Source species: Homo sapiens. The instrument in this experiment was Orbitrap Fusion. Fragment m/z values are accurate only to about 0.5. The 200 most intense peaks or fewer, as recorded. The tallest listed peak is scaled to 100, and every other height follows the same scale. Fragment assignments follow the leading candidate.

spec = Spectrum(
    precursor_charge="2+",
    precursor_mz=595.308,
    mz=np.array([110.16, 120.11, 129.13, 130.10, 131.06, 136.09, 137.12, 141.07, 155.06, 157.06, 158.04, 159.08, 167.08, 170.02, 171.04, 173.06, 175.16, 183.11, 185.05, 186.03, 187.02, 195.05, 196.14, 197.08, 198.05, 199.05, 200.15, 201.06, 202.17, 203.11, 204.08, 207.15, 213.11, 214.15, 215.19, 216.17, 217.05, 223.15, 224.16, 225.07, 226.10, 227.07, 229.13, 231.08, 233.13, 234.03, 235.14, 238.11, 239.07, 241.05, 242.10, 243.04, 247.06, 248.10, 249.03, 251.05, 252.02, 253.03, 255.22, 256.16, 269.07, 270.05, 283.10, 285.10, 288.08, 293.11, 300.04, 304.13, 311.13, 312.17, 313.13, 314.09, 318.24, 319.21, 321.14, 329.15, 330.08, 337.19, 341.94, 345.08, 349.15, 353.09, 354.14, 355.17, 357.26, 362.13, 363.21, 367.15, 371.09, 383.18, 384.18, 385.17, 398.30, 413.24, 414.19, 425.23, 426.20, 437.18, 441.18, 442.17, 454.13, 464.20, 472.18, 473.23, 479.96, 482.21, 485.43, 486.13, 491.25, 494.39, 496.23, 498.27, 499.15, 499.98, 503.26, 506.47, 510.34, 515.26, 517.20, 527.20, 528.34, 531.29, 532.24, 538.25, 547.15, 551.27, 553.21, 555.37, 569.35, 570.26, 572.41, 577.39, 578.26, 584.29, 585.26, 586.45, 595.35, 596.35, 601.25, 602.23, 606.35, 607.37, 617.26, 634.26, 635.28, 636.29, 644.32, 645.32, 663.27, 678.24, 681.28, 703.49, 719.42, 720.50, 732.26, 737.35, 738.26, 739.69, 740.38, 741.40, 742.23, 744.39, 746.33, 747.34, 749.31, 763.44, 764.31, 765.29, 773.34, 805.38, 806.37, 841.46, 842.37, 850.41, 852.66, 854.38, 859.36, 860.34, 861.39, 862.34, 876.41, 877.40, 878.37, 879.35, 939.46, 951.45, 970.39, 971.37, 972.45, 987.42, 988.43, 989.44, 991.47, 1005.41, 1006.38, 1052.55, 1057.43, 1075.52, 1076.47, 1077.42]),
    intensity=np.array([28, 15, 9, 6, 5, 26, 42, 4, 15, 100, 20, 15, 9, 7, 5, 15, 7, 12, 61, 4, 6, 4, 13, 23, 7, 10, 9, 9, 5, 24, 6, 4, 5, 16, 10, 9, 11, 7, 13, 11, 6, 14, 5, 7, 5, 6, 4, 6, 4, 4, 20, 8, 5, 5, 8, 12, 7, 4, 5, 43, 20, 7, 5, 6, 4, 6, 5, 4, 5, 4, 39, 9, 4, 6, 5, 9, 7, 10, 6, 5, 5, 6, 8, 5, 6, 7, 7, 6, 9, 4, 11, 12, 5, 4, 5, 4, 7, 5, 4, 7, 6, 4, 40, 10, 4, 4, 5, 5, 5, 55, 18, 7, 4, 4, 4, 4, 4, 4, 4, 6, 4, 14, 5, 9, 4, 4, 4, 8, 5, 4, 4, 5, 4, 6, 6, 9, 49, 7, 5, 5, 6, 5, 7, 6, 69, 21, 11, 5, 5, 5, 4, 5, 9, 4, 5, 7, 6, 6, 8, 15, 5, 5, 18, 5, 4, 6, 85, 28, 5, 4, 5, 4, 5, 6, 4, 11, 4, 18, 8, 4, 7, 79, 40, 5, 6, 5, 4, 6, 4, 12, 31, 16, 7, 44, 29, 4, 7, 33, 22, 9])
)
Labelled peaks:
* 256.16 = y2
* 385.17 = y3
* 472.18 = y4
* 635.28 = y5
* 764.31 = y6
* 877.40 = y7
* 1005.41 = y8
* 313.13 = b3
* 426.20 = b4
* 555.37 = b5
* 805.38 = b7
* 238.11 = y2-H2O
* 367.15 = y3-H2O
* 617.26 = y5-H2O
* 746.33 = y6-H2O
* 859.36 = y7-H2O
* 860.34 = y7-NH3
* 538.25 = b5-NH3
* 157.06 = a2
* 285.10 = a3
* 167.08 = b2-H2O or y1-H2O
* 185.05 = y1 or b2
* 987.42 = b9-H2O or y8-H2O
* 988.43 = b9-NH3 or y8-NH3
* 586.45 = p-H2O^2
* 136.09 = Y immonium
* 473.23 = y4 13C
* 636.29 = y5 13C
* 765.29 = y6 13C
* 861.39 = y7-NH3 13C
* 878.37 = y7 13C
* 1006.38 = y8 13C
Peptide: AIQLEYSEAR(+10)
Confidence: 0.99
PTMs: a heavy SILAC label on R10
Chemical formula: C45[13C]6H82N10[15N]4O18
Backbone bonds with an ion: 7 of 9
Protein match: 26S proteasome non-ATPase regulatory subunit 3 (PSMD3, O43242)
Position in protein: 297-306
Species: Homo sapiens
Residues the ladder does not order: A1-I2, A9-R10